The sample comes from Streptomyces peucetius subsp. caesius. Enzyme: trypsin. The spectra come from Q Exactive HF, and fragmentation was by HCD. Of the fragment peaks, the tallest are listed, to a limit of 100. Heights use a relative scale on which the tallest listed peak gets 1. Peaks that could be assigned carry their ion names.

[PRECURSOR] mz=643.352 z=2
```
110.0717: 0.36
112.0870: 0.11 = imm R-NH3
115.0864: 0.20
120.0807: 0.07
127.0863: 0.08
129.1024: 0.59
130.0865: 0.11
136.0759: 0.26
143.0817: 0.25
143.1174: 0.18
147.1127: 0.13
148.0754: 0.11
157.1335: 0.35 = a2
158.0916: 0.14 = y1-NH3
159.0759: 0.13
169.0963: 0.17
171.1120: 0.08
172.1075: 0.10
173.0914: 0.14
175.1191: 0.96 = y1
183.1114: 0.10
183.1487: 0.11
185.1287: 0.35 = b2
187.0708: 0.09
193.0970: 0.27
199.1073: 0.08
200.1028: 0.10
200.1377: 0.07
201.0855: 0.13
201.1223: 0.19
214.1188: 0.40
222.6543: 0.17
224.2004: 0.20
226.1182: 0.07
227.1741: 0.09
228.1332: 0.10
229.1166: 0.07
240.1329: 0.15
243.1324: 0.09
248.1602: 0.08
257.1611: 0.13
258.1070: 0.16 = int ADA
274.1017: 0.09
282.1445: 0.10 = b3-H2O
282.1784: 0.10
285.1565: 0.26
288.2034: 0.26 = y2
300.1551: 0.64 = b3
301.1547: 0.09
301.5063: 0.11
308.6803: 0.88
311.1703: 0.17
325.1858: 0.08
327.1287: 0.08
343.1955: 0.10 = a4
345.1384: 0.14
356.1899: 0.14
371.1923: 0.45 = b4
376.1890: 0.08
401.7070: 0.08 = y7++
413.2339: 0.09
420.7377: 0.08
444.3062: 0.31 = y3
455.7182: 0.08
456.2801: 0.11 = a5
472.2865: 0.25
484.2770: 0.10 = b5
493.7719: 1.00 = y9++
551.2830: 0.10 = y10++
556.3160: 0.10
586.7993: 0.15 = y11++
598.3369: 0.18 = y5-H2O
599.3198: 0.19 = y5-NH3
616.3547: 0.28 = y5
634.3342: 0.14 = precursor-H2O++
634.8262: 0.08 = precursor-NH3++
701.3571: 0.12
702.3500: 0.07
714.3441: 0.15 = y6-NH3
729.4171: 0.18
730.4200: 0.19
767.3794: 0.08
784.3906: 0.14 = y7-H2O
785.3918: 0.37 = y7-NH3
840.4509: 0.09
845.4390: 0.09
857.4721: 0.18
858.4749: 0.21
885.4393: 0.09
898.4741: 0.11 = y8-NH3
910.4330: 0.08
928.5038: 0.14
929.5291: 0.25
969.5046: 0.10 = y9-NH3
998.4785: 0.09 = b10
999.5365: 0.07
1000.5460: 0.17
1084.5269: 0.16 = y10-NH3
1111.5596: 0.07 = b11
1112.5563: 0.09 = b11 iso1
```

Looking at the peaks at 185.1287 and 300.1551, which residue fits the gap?
The gap comes to 115.0264. The residue that fits is aspartate (D), residue mass 115.0269.

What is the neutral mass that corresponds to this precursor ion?
That works out to 1284.689 Da: (m/z − 1.00728) × 2.

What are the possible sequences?
LADALADGDRIR (0.90)

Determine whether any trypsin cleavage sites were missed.
1 missed, following R10.